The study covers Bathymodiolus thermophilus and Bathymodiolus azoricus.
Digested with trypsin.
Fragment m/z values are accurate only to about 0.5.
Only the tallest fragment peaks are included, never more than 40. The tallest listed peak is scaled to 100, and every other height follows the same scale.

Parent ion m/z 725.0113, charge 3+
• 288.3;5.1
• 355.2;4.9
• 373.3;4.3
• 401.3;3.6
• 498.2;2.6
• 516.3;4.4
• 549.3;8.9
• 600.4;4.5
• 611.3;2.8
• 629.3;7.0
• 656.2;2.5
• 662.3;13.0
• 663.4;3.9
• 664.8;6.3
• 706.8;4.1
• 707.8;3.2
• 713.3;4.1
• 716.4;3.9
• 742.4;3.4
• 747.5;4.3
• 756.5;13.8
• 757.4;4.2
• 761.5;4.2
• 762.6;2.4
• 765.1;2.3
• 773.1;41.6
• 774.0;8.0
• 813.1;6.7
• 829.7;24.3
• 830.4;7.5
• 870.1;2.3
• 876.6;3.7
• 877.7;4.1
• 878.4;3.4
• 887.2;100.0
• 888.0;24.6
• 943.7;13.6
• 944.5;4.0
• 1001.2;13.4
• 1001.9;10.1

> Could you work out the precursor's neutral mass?
2172.012 Da, which is the difference m/z − 1.00728 multiplied by 3.

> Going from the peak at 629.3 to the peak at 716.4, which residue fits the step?
Delta = 87.1; match: serine (S) (residue mass 87.0).

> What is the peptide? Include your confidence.
1. GDDIDLSEEHWDVINFLR (99%)

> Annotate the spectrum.
a4 at 373.3; b4 at 401.3; b5-H2O at 498.2; b5 at 516.3; y4 at 549.3; y9^2 at 600.4; b6-H2O at 611.3; b6 at 629.3; y5 at 662.3; y5 13C at 663.4; y10^2 at 664.8; b7 at 716.4; b13^2 at 756.5; y6 at 761.5; y6 13C at 762.6; y12^2 at 773.1; b14^2 at 813.1; y13^2 at 829.7; b15^2 at 870.1; y7 at 876.6; y14^2 at 887.2; y15^2 or b16^2 at 943.7; y16^2 at 1001.2

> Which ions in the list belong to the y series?
y4, y5, y6, y7, y9, y10, y12, y13, y14 and y16.

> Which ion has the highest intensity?
m/z 887.2 represents y14^2, namely the last 14 residues (DLSEEHWDVINFLR), charge 2+.

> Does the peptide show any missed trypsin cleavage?
Missed cleavages: none.